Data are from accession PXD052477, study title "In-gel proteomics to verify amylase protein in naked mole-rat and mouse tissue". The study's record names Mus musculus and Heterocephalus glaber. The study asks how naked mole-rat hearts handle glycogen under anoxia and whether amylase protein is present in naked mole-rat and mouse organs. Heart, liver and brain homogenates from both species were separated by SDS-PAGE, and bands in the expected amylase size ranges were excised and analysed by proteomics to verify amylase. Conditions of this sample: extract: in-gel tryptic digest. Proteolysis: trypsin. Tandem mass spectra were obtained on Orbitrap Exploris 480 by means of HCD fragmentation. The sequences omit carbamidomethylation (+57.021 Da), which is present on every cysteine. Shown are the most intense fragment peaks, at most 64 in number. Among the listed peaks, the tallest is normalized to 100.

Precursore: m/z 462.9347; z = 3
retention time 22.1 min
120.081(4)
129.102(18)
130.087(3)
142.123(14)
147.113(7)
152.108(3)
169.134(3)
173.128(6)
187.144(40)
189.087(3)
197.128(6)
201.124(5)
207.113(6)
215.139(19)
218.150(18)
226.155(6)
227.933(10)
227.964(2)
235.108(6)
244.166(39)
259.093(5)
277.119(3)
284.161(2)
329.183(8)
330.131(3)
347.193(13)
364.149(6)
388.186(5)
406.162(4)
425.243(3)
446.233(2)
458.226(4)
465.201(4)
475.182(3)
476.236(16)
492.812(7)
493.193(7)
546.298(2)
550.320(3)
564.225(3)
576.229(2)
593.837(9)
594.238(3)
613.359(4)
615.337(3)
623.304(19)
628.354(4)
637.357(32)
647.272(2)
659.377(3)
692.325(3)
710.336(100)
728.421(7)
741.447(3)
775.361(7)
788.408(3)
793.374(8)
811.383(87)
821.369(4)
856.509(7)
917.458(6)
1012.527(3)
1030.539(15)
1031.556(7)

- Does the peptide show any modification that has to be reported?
  None to report.

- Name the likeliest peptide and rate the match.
  ISSDKKLEEIPK
Certainty: 0.99
Other candidates: none in contention

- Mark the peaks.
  {"147.113": "y1+", "244.166": "y2+", "615.337": "y5+", "728.421": "y6+", "856.509": "y7+", "492.812": "y8++", "550.320": "y9++", "593.837": "y10++", "637.357": "y11++", "201.124": "b2+", "659.377": "b6+", "1030.539": "b9+", "129.102": "y1-H2O+", "130.087": "y1-NH3+", "226.155": "y2-H2O+", "628.354": "y11-H2O++", "1012.527": "b9-H2O+", "173.128": "a2+"}

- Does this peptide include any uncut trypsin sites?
  2; cleavage was missed after K5 and K6.

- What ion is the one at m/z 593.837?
  The m/z 593.837 peak is y10++, meaning the last 10 residues (SDKKLEEIPK), charge 2+.